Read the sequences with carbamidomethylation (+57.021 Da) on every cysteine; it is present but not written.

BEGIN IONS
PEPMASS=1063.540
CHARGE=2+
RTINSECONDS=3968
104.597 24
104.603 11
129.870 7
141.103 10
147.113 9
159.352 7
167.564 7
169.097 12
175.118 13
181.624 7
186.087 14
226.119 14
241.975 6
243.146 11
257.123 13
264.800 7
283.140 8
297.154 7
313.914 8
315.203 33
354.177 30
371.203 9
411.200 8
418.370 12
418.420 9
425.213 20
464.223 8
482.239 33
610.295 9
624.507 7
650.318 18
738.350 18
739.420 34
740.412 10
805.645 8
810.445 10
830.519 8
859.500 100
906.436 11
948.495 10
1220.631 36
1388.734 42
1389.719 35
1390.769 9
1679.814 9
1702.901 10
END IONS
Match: GGAAPAGQQPAPGQQAPAQQPAK
Conf.: 0.99
Modified residues: none; Formula: C90H144N30O30; Calculated monoisotopic mass: 2125.0665 Da; Share of listed intensity explained: 51%; Bonds covered: 12 of 22; Protein: Multidrug efflux periplasmic linker protein BpeA (bpeA, A0ABR4R9J4); Residues: 402-424; Observed mass: 2125.065 Da; Order taken from the database: G1-A3, P10-A11, P12-Q15, P17-Q20, P21-A22
Explained peaks: 141.103 (internal AP-CO); 147.113 (y1); 169.097 (internal AP); 186.087 (b3); 226.119 (internal QP); 257.123 (b4); 283.140 (internal PGQ); 297.154 (internal QPA); 315.203 (y3); 354.177 (b5); 411.200 (internal GQQP); 425.213 (b6); 464.223 (b7-H2O); 482.239 (b7); 610.295 (b8); 738.350 (b9); 739.420 (y7); 810.445 (y8); 906.436 (b11); 1220.631 (y12); 1388.734 (y14)

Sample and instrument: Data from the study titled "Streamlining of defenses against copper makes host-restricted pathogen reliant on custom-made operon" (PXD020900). Taxonomy: Bordetella bronchiseptica. Sample details: material: cells; medium: Stainer-Scholte medium. The digest was prepared with trypsin. The instrument used was Q Exactive.